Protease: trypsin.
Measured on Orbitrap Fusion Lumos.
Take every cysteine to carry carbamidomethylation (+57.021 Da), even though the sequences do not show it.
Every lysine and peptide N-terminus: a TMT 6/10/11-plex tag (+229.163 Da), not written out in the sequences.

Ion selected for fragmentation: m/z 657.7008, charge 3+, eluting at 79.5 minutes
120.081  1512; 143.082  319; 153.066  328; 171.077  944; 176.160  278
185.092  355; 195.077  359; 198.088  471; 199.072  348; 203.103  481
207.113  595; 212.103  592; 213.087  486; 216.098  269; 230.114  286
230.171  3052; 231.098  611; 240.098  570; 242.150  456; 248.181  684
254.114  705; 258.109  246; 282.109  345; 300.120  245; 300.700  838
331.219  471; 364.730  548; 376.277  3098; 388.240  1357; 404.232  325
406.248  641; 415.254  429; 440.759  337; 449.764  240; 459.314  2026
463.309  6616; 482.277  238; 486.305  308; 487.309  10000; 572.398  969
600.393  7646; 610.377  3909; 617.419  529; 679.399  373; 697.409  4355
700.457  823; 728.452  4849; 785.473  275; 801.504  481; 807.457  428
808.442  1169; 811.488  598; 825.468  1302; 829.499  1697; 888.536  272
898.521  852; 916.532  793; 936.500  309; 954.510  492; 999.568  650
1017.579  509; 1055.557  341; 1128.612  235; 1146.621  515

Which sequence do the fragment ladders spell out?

Precursor record: m/z 657.7008 | charge 3+ | neutral mass 1970.081 Da.

y ladder as read from the C-terminus, with water plus a proton (19.018) as the base:
y1 376.277: +357.259 = K(+229.16)
y2 463.309: +87.032 = S
y3 610.377: +147.068 = F
y4 697.409: +87.032 = S
y5 825.468: +128.059 = Q
y6 954.510: +129.042 = E
y7 1055.557: +101.047 = T
Difference between MH+ and the last y ion: 915.53 = residues left unassigned

b ladder as read from the N-terminus, with a proton (1.007) as the base:
b1 331.219: +330.212 = T with the terminal +229.16
b2 388.240: +57.021 = G
b3 487.309: +99.069 = V
b4 600.393: +113.084 = L/I
b5 728.452: +128.059 = Q
b6 829.499: +101.047 = T
b7 916.532: +87.033 = S
b8 1017.579: +101.047 = T
b9 1146.621: +129.042 = E

The matched sequence, TGVIQTSTEQSFSK, has a theoretical mass of 1970.073 Da. Note that the steps do not separate L from I.

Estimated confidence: 0.99
Peaks accounted for:
120.08 immonium F
198.09 internal QS-H2O
203.10 internal TE-CO
212.10 internal QT-H2O
213.09 internal TE-H2O
216.10 internal QS
230.11 internal QT
230.17 intact tag
231.10 internal TE
240.10 internal EQ-H2O
242.15 internal IQ
258.11 internal EQ
331.22 b(1)
376.28 y(1)
388.24 b(2)
404.23 y(5)-H2O++
459.31 a(3)
463.31 y(2)
487.31 b(3)
572.40 a(4)
600.39 b(4)
610.38 y(3)
679.40 y(4)-H2O
697.41 y(4)
700.46 a(5)
728.45 b(5)
801.50 a(6)
807.46 y(5)-H2O
808.44 y(5)-NH3
811.49 b(6)-H2O
825.47 y(5)
829.50 b(6)
888.54 a(7)
898.52 b(7)-H2O
916.53 b(7)
936.50 y(6)-H2O
954.51 y(6)
999.57 b(8)-H2O
1017.58 b(8)
1055.56 y(7)
1128.61 b(9)-H2O
1146.62 b(9)